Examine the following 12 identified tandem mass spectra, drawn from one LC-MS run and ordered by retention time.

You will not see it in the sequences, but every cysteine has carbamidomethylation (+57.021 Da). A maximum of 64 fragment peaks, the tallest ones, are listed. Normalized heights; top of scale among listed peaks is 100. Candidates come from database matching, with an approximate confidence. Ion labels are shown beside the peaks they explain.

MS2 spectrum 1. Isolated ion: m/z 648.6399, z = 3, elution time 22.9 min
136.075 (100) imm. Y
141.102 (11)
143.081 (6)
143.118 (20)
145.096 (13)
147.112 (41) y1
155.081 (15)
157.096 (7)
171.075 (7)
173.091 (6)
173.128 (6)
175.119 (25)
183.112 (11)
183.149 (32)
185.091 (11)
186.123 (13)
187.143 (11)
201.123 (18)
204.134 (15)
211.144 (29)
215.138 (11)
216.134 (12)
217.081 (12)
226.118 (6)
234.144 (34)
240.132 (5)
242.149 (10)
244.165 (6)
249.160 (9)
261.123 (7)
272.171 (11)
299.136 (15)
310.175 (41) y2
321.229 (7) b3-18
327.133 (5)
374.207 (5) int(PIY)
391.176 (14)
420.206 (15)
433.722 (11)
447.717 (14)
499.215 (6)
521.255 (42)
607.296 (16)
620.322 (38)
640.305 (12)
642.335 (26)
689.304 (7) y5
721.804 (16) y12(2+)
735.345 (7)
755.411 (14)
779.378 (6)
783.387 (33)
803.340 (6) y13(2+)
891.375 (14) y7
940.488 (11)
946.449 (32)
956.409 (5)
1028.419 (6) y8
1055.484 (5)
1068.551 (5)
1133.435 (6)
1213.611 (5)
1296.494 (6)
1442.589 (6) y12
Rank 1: KPIYPSTEHSDYTDYK
Confidence: 90%
Modifications: none
Molecular formula: C88H126N20O30
Intensity explained: 26%
Measured neutral mass: 1942.898 Da

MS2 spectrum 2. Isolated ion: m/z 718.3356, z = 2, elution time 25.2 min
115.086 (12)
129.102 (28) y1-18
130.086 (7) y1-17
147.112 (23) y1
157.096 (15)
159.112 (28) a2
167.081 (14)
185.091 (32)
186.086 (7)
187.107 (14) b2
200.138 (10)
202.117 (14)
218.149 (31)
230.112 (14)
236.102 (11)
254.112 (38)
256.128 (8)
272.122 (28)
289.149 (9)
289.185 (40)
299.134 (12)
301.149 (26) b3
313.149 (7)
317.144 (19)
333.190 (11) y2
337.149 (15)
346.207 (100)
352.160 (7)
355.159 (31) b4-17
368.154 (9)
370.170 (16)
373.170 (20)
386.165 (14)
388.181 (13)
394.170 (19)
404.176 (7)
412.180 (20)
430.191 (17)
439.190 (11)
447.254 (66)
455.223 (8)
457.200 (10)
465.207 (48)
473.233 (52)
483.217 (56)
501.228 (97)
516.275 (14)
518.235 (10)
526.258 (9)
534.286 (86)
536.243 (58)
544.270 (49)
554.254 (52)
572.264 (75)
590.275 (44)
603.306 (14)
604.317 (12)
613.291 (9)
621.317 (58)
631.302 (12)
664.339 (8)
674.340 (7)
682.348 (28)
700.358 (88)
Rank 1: SVNANQGM(ox)EGVWK
Confidence: 90%
Modifications: oxidation on M8
Molecular formula: C60H94N18O21S
Intensity explained: 10%
Measured neutral mass: 1434.657 Da

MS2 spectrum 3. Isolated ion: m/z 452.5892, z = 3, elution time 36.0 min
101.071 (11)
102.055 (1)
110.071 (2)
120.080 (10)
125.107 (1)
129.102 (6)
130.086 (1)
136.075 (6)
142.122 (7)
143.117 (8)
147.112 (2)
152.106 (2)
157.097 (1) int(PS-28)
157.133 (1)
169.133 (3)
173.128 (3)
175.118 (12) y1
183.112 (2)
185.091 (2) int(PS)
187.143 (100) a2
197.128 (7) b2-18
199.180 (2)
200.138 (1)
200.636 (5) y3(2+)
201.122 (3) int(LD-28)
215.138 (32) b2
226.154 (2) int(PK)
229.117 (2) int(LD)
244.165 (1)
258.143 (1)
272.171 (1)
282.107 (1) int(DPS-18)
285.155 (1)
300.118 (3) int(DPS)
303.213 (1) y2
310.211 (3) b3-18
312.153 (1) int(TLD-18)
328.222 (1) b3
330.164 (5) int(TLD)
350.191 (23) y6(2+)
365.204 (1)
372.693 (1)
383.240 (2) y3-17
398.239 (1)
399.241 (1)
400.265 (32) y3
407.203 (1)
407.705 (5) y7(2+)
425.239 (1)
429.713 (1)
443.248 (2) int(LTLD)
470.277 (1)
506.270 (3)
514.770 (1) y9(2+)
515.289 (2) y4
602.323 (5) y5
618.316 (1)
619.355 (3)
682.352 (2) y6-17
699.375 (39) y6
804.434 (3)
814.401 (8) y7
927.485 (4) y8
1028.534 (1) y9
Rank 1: TLLTLDPSDPKR
Confidence: 99%
Modifications: none
Molecular formula: C59H102N16O20
Intensity explained: 77%
Measured neutral mass: 1354.746 Da

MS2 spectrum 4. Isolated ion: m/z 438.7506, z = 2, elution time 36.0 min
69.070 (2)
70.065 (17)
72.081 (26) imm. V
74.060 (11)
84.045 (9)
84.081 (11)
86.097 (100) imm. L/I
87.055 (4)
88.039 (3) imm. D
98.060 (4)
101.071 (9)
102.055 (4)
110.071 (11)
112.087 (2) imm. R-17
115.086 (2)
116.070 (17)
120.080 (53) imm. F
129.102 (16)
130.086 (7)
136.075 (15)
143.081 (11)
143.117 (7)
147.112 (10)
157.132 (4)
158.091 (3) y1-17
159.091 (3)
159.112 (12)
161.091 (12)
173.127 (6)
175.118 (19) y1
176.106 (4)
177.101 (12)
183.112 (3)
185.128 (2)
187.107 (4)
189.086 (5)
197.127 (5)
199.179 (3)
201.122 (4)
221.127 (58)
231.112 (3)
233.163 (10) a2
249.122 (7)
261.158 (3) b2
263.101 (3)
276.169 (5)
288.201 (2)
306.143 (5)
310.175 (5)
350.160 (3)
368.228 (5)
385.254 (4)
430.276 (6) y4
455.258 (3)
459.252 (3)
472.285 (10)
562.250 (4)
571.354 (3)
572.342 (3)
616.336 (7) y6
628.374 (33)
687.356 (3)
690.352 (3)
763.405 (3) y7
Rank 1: IFADVGVR
Confidence: 95%
Modifications: none
Molecular formula: C40H65N11O11
Intensity explained: 36%
Measured neutral mass: 875.487 Da

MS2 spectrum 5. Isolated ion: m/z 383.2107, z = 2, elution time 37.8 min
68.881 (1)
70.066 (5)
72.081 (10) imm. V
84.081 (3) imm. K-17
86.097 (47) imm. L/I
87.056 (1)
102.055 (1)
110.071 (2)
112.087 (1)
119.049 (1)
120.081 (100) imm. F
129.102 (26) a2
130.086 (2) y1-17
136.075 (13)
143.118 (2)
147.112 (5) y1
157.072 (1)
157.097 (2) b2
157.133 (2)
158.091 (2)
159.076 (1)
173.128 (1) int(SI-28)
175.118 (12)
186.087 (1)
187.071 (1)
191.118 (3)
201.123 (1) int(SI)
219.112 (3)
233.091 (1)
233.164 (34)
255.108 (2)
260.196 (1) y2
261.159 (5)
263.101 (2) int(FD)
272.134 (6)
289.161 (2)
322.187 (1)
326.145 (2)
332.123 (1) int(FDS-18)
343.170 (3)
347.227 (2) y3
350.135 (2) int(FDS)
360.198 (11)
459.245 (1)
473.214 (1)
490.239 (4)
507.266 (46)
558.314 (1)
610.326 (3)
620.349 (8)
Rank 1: GVFDSIK
Confidence: 85%
Modifications: none
Molecular formula: C35H56N8O11
Intensity explained: 52%
Measured neutral mass: 764.407 Da

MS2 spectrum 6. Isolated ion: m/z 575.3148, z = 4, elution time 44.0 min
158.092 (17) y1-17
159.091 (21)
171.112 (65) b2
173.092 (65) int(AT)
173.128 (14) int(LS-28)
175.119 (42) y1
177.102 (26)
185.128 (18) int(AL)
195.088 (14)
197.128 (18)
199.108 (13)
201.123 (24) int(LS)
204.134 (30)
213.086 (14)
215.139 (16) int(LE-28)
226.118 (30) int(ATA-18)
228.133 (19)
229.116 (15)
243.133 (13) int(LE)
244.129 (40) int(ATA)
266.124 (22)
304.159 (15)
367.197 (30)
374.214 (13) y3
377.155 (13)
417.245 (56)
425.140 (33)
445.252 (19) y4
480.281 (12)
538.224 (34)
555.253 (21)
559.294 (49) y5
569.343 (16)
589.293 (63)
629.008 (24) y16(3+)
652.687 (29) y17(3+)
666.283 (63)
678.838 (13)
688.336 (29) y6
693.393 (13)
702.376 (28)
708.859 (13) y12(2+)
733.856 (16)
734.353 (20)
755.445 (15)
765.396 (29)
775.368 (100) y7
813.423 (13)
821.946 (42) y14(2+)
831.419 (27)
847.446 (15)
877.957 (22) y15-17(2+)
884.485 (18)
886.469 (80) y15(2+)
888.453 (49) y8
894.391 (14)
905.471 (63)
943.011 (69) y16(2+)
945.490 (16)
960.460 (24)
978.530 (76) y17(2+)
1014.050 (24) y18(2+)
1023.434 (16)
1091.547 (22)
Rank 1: VATAALEILRDEKLSENAQAR
Confidence: 99%
Modifications: none
Molecular formula: C97H168N30O34
Intensity explained: 52%
Measured neutral mass: 2297.230 Da
Likely also present: AAVQAGHWPDAAALYGK (3+), giving y2 204.134, y3 367.197, y4 480.281, y7 693.393, y9 905.471, y10 1091.547

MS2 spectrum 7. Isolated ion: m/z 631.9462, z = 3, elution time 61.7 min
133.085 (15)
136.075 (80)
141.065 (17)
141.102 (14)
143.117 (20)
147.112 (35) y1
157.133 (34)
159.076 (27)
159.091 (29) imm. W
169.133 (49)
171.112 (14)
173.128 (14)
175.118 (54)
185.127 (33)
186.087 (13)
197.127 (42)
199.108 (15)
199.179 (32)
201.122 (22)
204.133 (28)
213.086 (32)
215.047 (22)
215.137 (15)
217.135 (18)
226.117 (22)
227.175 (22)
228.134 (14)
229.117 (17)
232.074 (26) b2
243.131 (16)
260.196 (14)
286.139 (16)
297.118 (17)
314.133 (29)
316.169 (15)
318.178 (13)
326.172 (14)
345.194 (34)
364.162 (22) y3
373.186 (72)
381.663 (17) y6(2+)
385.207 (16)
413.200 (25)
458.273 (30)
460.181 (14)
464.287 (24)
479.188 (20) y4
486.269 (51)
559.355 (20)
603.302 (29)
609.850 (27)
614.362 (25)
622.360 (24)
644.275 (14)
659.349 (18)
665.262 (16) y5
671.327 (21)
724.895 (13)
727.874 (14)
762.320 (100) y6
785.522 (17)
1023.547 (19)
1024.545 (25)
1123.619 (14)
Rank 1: ACPTDVLEM(ox)VPWDGCK
Confidence: 90%
Modifications: oxidation on M9
Molecular formula: C80H124N20O27S3
Intensity explained: 16%
Measured neutral mass: 1892.817 Da

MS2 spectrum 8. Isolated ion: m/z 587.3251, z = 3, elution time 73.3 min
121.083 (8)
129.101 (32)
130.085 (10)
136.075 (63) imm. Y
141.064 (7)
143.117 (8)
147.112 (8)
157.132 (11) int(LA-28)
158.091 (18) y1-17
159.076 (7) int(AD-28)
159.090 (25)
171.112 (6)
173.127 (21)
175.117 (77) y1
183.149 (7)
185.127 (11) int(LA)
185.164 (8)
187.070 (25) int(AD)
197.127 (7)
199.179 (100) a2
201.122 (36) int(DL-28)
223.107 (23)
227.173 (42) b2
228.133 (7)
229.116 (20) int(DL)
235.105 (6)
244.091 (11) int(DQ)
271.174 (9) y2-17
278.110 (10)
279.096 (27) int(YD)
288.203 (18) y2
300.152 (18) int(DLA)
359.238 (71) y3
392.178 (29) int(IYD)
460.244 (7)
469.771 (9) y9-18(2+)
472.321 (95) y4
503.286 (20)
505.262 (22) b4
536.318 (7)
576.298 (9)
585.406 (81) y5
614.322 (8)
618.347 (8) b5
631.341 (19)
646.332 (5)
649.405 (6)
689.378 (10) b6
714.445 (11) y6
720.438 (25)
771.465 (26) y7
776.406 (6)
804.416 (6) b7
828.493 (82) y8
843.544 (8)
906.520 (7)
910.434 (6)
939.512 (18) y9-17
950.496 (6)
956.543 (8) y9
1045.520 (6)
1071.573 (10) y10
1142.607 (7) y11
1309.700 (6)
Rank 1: LIYDLADQGGELLALR
Confidence: 99%
Modifications: none
Molecular formula: C79H130N20O25
Intensity explained: 74%
Measured neutral mass: 1758.953 Da

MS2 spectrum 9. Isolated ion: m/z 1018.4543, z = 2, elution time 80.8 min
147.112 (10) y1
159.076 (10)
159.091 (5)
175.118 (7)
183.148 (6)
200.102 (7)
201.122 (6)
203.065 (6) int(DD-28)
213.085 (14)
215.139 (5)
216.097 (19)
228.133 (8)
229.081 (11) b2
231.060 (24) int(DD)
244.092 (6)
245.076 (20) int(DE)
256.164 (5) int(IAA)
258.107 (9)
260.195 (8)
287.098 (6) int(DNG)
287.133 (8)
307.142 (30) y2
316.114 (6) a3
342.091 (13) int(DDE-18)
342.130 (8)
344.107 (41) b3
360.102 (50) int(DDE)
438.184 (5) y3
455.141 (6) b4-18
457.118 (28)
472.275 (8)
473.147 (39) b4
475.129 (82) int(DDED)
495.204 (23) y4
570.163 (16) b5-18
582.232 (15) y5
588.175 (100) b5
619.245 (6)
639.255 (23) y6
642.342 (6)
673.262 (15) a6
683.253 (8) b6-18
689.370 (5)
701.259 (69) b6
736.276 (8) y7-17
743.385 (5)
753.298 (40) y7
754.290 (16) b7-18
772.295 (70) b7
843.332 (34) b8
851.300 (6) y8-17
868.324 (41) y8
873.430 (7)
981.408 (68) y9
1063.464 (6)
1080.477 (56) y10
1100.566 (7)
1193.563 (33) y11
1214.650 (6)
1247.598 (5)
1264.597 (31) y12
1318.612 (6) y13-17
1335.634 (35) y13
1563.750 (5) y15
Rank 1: (ac)-ADDEDIAALVIDNGSGMCK
Confidence: 99%
Modifications: acetylation on the N-terminus
Molecular formula: C82H134N22O34S2
Intensity explained: 83%
Measured neutral mass: 2034.894 Da

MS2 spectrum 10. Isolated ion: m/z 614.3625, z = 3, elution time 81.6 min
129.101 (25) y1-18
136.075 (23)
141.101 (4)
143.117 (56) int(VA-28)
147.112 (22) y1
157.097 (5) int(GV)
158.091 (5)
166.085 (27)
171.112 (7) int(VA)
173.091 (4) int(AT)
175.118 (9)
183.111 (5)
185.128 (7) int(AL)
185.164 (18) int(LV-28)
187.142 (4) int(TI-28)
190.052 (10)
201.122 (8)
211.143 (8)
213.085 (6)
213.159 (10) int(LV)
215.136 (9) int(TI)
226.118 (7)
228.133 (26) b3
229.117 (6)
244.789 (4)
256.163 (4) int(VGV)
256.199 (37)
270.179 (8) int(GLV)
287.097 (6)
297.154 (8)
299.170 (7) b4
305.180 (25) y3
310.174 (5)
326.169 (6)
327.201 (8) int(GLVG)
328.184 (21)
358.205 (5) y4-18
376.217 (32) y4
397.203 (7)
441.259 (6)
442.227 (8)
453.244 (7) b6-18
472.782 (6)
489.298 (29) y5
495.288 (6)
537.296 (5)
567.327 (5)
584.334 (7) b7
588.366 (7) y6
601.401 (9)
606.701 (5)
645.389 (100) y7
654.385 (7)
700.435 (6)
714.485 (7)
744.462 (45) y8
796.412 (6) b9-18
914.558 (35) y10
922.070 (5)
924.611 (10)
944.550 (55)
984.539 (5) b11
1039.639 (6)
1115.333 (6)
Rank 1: AGVATALETIGLVGVIAGTK
Confidence: 99%
Modifications: none
Molecular formula: C82H145N21O26
Intensity explained: 59%
Measured neutral mass: 1840.066 Da

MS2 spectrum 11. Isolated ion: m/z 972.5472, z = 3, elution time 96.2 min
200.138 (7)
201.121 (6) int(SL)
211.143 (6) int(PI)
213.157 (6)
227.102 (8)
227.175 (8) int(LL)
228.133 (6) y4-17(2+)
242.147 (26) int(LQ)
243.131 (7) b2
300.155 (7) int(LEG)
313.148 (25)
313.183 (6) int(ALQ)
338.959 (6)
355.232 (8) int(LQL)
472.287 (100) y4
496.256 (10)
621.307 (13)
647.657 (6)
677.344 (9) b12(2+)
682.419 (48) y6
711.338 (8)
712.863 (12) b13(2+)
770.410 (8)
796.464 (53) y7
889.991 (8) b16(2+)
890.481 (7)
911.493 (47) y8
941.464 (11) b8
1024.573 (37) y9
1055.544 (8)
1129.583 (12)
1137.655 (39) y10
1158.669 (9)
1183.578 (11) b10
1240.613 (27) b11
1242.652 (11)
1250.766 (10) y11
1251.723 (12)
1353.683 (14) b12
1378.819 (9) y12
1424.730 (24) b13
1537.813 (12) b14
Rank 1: ELRLEGNELEGLALQLLIDNPIPSLR
Confidence: 99%
Modifications: none
Molecular formula: C129H219N35O41
Intensity explained: 78%
Measured neutral mass: 2914.620 Da

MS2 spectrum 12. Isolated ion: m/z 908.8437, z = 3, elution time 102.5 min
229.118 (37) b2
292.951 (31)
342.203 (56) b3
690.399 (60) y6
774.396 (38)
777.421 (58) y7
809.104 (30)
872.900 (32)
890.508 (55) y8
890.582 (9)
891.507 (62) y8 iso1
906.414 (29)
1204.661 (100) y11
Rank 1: IDLLPEISQSPTILSNILSPIASFR
Confidence: 90%
Modifications: none
Molecular formula: C124H206N30O38
Intensity explained: 72%
Measured neutral mass: 2723.509 Da

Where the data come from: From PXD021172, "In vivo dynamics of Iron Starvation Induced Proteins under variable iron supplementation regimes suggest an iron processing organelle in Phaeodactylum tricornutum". Source species: Phaeodactylum tricornutum. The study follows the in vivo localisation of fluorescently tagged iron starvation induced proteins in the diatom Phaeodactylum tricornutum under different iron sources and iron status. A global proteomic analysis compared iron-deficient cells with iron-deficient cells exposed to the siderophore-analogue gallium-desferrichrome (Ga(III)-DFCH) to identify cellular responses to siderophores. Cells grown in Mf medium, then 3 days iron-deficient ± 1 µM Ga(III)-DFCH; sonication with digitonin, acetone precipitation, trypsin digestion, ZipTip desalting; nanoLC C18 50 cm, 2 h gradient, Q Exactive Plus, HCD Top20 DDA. The sample: material: cells. Digest: trypsin. Data acquired on Q Exactive Plus.